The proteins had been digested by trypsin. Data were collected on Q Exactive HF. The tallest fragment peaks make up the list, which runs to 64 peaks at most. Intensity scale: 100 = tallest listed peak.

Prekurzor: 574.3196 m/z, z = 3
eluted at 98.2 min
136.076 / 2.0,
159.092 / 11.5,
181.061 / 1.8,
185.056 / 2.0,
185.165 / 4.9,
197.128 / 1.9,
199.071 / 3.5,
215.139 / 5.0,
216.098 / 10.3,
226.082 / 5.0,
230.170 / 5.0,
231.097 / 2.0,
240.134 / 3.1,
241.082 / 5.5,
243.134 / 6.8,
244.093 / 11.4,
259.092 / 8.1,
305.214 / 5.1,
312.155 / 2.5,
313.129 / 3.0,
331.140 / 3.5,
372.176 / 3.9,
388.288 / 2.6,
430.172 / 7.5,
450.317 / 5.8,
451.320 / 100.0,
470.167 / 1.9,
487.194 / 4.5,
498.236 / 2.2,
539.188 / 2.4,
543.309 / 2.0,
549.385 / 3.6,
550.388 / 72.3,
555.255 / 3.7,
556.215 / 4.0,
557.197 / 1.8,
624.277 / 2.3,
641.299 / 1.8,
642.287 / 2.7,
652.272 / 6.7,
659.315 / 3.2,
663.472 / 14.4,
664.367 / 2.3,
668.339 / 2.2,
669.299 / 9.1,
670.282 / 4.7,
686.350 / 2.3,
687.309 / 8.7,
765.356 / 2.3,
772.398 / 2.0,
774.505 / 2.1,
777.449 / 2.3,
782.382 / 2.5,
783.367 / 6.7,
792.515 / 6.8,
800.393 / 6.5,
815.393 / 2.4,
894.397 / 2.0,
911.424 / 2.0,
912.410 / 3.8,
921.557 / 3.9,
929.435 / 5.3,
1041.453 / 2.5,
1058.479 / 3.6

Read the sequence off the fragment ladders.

Converting the precursor at m/z 574.3196 (3+) to neutral mass gives 1719.937 Da.

Reading the y ions from the C-terminus, with water plus a proton (19.018) as the start:
y1 451.320: +432.302 = K(+304.21)
y2 550.388: +99.068 = V
y3 663.472: +113.084 = L/I
y4 792.515: +129.043 = E
y5 921.557: +129.042 = E
From the last y ion to the intact peptide (MH+): 799.39 = unidentified residues

The b ladder begins at 1.007 (a proton) and is read from the N-terminus:
b2 244.093: +243.086 = a gap, perhaps D + Q, or E + N, or G + W
b3 430.172: +186.079 = W
b4 487.194: +57.022 = G
b6 687.309: +200.115 = a gap, perhaps L/I + S, or T + V
b7 800.393: +113.084 = L/I
b8 929.435: +129.042 = E
b9 1058.479: +129.044 = E
Gap between the last b ion and the whole peptide (MH+, less water): 644.45 = unidentified residues

Result: [gap 243.086]WG[gap 200.115]LEELVK(+304.21), incomplete where a mass is shown. Any L could be I.

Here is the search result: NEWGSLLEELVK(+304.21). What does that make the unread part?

NE weighs 243.086, for the gap of 243.086.
SL weighs 200.116, for the gap of 200.115.
Total: 1719.937 Da calculated, 1719.937 Da from the precursor.

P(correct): 99%
Fragment assignments: 451.320 -> y1, 550.388 -> y2, 663.472 -> y3, 792.515 -> y4, 921.557 -> y5, 244.093 -> b2, 430.172 -> b3, 487.194 -> b4, 687.309 -> b6, 800.393 -> b7, 929.435 -> b8, 1058.479 -> b9, 774.505 -> y4-H2O, 226.082 -> b2-H2O, 470.167 -> b4-NH3, 556.215 -> b5-H2O, 557.197 -> b5-NH3, 669.299 -> b6-H2O, 670.282 -> b6-NH3, 782.382 -> b7-H2O, 783.367 -> b7-NH3, 911.424 -> b8-H2O, 912.410 -> b8-NH3, 1041.453 -> b9-NH3, 216.098 -> a2, 659.315 -> a6, 772.398 -> a7, 215.139 -> internal LE-CO, 231.097 -> internal EE-CO, 241.082 -> internal EE-H2O, 243.134 -> internal LE, 259.092 -> internal EE, 313.129 -> internal WGS-H2O, 331.140 -> internal WGS, 372.176 -> internal LEE, 159.092 -> imm(W), 305.214 -> whole tag